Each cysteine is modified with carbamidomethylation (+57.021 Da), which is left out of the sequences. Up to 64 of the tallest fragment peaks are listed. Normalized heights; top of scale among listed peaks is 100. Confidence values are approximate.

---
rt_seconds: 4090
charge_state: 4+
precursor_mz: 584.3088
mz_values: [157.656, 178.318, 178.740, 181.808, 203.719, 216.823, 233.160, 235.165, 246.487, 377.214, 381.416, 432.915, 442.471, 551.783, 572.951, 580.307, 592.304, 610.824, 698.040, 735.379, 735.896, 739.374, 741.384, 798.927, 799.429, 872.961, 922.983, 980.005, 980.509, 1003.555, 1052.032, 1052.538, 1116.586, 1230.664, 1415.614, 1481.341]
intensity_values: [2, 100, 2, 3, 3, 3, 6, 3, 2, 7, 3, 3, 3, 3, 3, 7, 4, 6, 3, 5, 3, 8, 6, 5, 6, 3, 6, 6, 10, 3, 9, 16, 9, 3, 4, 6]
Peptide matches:
#1 SKSGNTFRPEVHLLPPPSEEL (fairly high, 90%)
Calculated mass: 2333.2016 Da | Cleavages seen: 8 of 20
Annotation: 1230.664 [y11], 798.927 [z14^2], 922.983 [z16^2], 980.005 [z17^2], 1052.032 [z19^2], 233.160 [c2], 377.214 [c4], 592.304 [c6], 739.374 [c7], 610.824 [c11^2], 735.896 [c13^2], 1116.586 [z10+1], 799.429 [z14^2+i], 980.509 [z17^2+i], 1052.538 [z19^2+i]

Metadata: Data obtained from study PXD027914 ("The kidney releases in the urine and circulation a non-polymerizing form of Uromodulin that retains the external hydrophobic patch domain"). The sample derives from Homo sapiens. Sample details: method: Orbitrap Fusion Lumos, chymotrypsin digest, EThcD. Proteolysis was carried out with chymotrypsin. Fragmented by EThcD.